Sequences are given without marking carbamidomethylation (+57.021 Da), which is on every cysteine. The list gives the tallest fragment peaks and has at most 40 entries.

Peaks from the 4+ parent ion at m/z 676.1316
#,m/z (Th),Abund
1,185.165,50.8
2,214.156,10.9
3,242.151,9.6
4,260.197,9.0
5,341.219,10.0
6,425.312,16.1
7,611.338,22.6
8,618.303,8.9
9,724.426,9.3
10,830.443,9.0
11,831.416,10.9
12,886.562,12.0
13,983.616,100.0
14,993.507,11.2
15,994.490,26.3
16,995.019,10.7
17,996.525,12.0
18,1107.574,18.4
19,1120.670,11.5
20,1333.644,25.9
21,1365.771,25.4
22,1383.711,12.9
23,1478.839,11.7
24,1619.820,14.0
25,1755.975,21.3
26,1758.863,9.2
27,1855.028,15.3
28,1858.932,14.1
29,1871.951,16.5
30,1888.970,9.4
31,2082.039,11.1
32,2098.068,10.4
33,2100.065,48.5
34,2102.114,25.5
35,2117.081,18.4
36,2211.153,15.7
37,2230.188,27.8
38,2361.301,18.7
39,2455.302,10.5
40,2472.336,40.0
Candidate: IVQLQQHVNYLSASHPTALIDLIK
Reliability: 90%
Modified residues: none; Precursor error: +0.4 ppm; Intensity explained: 56%; Cleavages seen: 10 of 23; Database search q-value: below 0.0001
Matched peaks: y_2+ = 260.20; y_8+ = 886.56; y_9+ = 983.62; y_10+ = 1120.67; y_13+ = 1365.77; y_14+ = 1478.84; y_16+ = 1755.98; y_17+ = 1855.03; y_21+ = 2361.30; y_22+++ = 830.44; b_3+ = 341.22; y_19-H2O+ = 2102.11; y_20-H2O+ = 2230.19; y_22-NH3+ = 2472.34; a_2+ = 185.17; int. QL-CO = 214.16; int. QL = 242.15; int. PTALID = 611.34

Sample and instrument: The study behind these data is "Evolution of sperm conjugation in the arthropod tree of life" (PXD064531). Sample details: organism: Cuerna striata; material: spermatostyles (pooled from several males); extract: SDS-PAGE gel slice, in-gel tryptic digest; fraction: gel slice 3. Enzyme: trypsin. Instrument = Orbitrap Fusion Lumos.